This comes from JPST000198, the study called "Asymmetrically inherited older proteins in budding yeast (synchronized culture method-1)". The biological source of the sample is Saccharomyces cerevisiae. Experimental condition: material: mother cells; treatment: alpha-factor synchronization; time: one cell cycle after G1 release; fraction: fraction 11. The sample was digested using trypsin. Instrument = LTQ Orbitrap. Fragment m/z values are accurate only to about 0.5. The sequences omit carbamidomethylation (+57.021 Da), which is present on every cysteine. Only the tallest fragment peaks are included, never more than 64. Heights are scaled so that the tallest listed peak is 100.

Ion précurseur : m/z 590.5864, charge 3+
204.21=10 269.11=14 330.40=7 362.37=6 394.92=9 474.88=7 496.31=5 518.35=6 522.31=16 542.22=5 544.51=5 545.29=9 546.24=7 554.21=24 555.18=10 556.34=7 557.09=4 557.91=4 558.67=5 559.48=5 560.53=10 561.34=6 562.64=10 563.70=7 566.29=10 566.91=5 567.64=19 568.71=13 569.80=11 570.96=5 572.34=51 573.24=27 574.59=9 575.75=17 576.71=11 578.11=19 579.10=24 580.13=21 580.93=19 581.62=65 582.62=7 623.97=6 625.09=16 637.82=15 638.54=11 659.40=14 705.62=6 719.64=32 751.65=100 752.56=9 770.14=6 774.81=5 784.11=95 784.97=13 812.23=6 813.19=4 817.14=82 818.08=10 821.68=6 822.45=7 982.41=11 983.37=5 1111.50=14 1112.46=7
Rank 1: HMGPVHECYYYEGK [confident]
Formula: C79H108N20O23S2
Monoisotopic mass: 1768.7338 Da
Bond coverage: 8 of 13
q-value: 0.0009
From protein: Arginyl-tRNA--protein transferase 1 (ATE1, P16639)
Residues: 226-239
Organism: Saccharomyces cerevisiae
Neutral mass: 1768.737 Da
Assignments:
204.21=10[y2] 269.11=14[b2] 330.40=7[none] 362.37=6[none] 394.92=9[b7++] 474.88=7[b8++] 496.31=5[y4] 518.35=6[none] 522.31=16[b5] 542.22=5[none] 544.51=5[none] 545.29=9[y13+++] 546.24=7[none] 554.21=24[none] 555.18=10[none] 556.34=7[none] 557.09=4[none] 557.91=4[none] 558.67=5[none] 559.48=5[none] 560.53=10[none] 561.34=6[none] 562.64=10[none] 563.70=7[none] 566.29=10[none] 566.91=5[none] 567.64=19[none] 568.71=13[none] 569.80=11[none] 570.96=5[none] 572.34=51[none] 573.24=27[none] 574.59=9[none] 575.75=17[none] 576.71=11[none] 578.11=19[none] 579.10=24[none] 580.13=21[none] 580.93=19[none] 581.62=65[none] 582.62=7[none] 623.97=6[none] 625.09=16[y9++] 637.82=15[b10++] 638.54=11[none] 659.40=14[y5 or b6] 705.62=6[none] 719.64=32[b11++] 751.65=100[y12++] 752.56=9[none] 770.14=6[none] 774.81=5[b12-H2O++] 784.11=95[b12++] 784.97=13[none] 812.23=6[none] 813.19=4[none] 817.14=82[y13++] 818.08=10[none] 821.68=6[none] 822.45=7[y6] 982.41=11[y7] 983.37=5[y7 isotope] 1111.50=14[y8 or b9] 1112.46=7[none]